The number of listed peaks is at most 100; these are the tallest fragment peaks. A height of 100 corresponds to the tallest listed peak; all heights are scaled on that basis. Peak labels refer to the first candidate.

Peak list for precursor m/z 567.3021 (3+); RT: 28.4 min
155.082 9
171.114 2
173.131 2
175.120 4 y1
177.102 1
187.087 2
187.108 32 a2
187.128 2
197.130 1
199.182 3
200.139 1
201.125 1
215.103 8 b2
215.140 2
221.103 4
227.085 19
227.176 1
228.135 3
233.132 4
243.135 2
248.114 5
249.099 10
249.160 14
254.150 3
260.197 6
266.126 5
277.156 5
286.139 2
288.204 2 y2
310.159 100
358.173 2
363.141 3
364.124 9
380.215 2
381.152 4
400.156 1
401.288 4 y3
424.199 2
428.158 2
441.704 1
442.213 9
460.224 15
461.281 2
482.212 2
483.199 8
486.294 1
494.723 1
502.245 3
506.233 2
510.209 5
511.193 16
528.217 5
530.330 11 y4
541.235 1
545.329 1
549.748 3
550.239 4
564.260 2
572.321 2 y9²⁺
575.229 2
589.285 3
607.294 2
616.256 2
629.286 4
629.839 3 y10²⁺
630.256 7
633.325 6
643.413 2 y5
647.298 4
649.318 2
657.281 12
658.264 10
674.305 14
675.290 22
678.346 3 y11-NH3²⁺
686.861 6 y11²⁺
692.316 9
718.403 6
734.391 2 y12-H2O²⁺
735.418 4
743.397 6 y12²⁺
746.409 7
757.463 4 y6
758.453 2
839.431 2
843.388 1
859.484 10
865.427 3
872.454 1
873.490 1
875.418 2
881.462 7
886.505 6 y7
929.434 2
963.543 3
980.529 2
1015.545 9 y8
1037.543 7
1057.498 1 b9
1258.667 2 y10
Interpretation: DVINDKEENIEILR [99%]
Molecular formula: C72H122N20O27 | Calculated monoisotopic mass: 1698.8788 Da | Mass error: +3.3 ppm | Matched intensity: 19% | Cleavages seen: 12 of 13 | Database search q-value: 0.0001

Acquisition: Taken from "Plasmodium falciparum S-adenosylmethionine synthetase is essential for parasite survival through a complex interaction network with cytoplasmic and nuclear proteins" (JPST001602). Experimental condition: organism: Plasmodium falciparum; strain: NF54; extract: streptavidin pull-down of biotinylated proteins; method: nanoLC-MS/MS Orbitrap Exploris 480 DDA positive mode. The peptides result from digestion with trypsin. Precursor fragmentation: HCD.